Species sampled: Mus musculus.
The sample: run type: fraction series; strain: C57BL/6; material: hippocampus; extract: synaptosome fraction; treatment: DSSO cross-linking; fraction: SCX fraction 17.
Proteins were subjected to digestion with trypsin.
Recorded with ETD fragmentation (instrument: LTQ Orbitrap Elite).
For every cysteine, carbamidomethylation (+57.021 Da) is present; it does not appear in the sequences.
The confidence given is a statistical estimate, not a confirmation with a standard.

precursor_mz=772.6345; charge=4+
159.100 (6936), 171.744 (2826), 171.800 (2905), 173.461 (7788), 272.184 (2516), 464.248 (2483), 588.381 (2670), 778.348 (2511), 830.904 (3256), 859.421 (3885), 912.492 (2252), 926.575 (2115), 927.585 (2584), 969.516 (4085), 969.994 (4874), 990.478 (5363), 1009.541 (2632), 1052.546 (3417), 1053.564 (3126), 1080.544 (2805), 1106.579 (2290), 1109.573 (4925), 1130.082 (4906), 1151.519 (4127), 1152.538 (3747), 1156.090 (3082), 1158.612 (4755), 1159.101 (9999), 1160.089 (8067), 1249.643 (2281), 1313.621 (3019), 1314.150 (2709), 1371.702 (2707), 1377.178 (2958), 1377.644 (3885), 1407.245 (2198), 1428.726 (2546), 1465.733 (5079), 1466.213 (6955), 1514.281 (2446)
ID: YREPPPTPPGYVGIPIADFPEGPCHPAR [probable]
Theoretical neutral mass: 3086.5073 Da
Intensity explained: 35%
Source protein: Rap guanine nucleotide exchange factor 2 (Rapgef2, Q8CHG7)
Neutral mass: 3086.509 Da
Order taken from the database: Y1-P9, Y11-V12, I14-D18, F19-E21, G22-C24, H25-A27
Peak labels:
z1 159.100
z4 464.248
z7 778.348
z15²⁺ 830.904
z16²⁺ 859.421
c18²⁺ 969.516
z18²⁺ 990.478
c9 1052.546
c10 1109.573
z10 1151.519
c21²⁺ 1156.090
c12 1371.702
c13 1428.726
c27²⁺ 1465.733